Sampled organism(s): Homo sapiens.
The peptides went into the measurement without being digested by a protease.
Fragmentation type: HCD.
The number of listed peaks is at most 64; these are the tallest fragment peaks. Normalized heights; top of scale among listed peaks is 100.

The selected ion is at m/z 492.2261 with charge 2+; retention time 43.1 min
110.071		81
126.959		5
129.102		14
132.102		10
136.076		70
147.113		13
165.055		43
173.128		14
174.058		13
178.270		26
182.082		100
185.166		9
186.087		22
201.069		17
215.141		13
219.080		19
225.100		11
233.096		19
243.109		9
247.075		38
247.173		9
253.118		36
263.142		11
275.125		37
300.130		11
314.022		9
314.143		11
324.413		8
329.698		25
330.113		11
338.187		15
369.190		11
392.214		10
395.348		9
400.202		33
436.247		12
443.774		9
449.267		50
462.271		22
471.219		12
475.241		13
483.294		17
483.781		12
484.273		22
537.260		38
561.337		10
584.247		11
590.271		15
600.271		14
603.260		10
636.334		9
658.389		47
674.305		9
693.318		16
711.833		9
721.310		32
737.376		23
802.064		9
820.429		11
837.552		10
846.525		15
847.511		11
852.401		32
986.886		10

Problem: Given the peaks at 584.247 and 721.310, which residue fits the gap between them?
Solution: That is a gap of 137.063, so it matches histidine (H) (residue mass 137.059).

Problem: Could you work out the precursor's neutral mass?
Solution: In daltons, 982.438, from (m/z − 1.00728) × 2.

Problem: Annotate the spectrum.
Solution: y1+ = 132.102, y2+ = 263.142, y3+ = 400.202, y4+ = 537.260, y5+ = 636.334, y6+ = 737.376, y6++ = 369.190, y7+ = 852.401, b2+ = 247.075, b5+ = 584.247, b6+ = 721.310, b3-H2O+ = 330.113, a2+ = 219.080, a6+ = 693.318, internal TVHH = 475.241, immonium H = 110.071

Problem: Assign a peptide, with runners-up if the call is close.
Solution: MDTVHHML
Match probability: 0.99

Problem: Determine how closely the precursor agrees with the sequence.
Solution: +1.2 ppm, based on a calculated m/z of 492.2255.